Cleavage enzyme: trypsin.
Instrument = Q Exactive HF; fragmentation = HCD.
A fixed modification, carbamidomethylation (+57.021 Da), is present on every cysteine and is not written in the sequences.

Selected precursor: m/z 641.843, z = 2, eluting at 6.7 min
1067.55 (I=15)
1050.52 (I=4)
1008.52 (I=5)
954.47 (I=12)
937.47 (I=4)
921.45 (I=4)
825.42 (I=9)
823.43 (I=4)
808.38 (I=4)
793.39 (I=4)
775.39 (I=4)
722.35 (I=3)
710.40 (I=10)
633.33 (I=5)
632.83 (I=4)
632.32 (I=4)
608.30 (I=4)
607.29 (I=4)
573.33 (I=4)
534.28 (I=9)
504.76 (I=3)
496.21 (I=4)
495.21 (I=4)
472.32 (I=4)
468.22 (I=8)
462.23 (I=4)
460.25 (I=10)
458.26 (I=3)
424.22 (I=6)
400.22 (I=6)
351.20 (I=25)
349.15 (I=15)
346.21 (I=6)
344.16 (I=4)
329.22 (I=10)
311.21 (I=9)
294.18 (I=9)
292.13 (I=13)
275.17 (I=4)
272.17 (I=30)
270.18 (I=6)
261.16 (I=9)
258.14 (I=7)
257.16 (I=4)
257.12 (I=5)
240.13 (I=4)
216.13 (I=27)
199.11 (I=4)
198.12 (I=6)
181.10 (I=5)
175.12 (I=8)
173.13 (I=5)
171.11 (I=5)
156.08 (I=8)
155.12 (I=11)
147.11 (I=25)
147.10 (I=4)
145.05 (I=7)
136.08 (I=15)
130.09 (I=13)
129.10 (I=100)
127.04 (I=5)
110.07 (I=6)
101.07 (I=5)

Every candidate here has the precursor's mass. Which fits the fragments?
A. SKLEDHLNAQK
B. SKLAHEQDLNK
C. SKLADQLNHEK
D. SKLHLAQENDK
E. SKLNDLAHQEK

A, SKLEDHLNAQK. In terms of matched b and y ions, the counts are 17 for A, 7 for B, 7 for C, 6 for D and 6 for E.

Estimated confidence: very high, 99%
Assigned peaks:
101.07	imm(Q)
110.07	imm(H)
129.10	y1-H2O
130.09	y1-NH3
147.11	y1
198.12	b2-H2O
199.11	b2-NH3
216.13	b2
257.16	y2-H2O
258.14	y2-NH3
275.17	y2
311.21	b3-H2O
329.22	b3
346.21	y3
458.26	b4
460.25	y4
504.76	b9²⁺
534.28	y9²⁺
573.33	y5
632.83	p-H2O²⁺
633.33	p-NH3²⁺
710.40	y6
823.43	b7
825.42	y7
937.47	b8
954.47	y8
1008.52	b9
1050.52	y9-NH3
1067.55	y9